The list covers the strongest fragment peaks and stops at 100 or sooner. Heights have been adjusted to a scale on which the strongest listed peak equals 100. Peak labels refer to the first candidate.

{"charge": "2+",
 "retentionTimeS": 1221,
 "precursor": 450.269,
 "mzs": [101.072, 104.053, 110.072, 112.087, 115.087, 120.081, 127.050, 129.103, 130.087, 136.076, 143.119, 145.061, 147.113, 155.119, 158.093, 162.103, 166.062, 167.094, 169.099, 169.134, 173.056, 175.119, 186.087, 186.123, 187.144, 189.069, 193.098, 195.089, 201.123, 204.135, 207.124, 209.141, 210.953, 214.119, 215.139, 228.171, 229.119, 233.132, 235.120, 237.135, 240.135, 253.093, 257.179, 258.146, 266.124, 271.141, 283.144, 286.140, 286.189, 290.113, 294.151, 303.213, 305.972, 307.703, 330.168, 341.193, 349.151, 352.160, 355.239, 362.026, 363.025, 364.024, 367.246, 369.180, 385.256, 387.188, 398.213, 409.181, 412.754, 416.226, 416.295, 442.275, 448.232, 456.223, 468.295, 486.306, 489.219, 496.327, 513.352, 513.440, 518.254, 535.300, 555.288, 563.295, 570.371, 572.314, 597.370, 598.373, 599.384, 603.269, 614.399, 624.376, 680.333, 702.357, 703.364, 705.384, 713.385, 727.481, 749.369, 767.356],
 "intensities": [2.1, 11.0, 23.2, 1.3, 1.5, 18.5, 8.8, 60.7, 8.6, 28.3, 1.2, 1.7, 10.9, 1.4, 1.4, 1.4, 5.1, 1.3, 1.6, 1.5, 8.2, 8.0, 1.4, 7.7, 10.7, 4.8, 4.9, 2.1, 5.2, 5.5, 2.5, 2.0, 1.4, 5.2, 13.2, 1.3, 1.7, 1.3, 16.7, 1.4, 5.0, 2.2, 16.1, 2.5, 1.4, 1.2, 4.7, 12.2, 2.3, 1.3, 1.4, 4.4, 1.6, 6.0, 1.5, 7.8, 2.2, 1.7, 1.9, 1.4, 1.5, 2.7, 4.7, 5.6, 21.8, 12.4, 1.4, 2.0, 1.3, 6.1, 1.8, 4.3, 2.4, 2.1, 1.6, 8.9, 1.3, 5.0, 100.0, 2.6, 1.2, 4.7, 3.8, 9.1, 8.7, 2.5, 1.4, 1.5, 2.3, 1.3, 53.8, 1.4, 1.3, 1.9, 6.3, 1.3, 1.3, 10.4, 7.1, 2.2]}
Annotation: imm(R-NH3) 112.087, y1-H2O 129.103, y1-NH3 130.087, a2 145.061, y1 147.113, b2 173.056, y4 2+ 257.179, a3 258.146, b3 286.140, y2-NH3 286.189, y2 303.213, y5 2+ 307.703, int. DIT 330.168, y6-H2O 2+ 355.239, int. PIR 367.246, b4-H2O 369.180, b4 387.188, y7-H2O 2+ 412.754, y3 416.295, int. TPIR 468.295, y4-NH3 496.327, y4 513.352, y5-NH3 597.370, y5 614.399, y6 727.481
Leading candidate: GDITPIRK
Conf.: 99%
Calculated mass: 898.5236 Da | Backbone bonds with an ion: 6 of 7 | From protein: DUF2520 domain-containing protein (CD630_15140, Q18C35) | Protein positions: 218-225

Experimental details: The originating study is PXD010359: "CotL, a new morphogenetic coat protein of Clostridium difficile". In terms of species, the sample is from Clostridioides difficile 630. Recorded for this sample: strain: 630; material: spores; extract: total spore proteins, urea 8 M. Protein cleavage by trypsin. Tandem mass spectra were obtained on Q Exactive HF by means of HCD fragmentation.